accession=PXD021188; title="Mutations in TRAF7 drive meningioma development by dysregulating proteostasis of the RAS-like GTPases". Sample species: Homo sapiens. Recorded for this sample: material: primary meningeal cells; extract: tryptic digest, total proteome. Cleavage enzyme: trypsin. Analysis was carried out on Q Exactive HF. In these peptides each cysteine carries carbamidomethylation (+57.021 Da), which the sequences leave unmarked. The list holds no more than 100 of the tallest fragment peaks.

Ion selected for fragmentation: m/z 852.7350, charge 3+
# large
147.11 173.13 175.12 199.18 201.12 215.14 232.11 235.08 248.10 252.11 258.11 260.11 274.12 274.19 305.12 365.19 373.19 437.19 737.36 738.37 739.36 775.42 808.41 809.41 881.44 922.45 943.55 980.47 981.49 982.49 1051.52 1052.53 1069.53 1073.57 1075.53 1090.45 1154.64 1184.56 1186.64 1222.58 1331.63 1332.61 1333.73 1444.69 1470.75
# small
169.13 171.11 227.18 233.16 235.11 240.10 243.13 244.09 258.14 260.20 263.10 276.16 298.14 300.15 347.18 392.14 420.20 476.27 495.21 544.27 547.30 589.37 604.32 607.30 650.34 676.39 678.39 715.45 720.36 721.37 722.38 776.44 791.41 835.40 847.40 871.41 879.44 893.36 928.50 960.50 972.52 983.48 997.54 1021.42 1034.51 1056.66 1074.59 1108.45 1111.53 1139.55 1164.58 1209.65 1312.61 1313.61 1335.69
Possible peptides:
1. CFAHYDVQSILFDLNEAIMNR, probability 0.90
Error: -4.1 ppm; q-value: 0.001; Source protein: Signal-induced proliferation-associated 1-like protein 1 (SIPA1L1, O43166); Species: Homo sapiens; Measured neutral mass: 2555.183 Da
Peak identities: y1 (175.12); y3 (420.20); y5 (604.32); y7 (847.40); b7 (893.36); y8 (960.50); b8 (1021.42); y9 (1075.53); b9-H2O (1090.45); b9 (1108.45); y10 (1222.58); y11 (1335.69)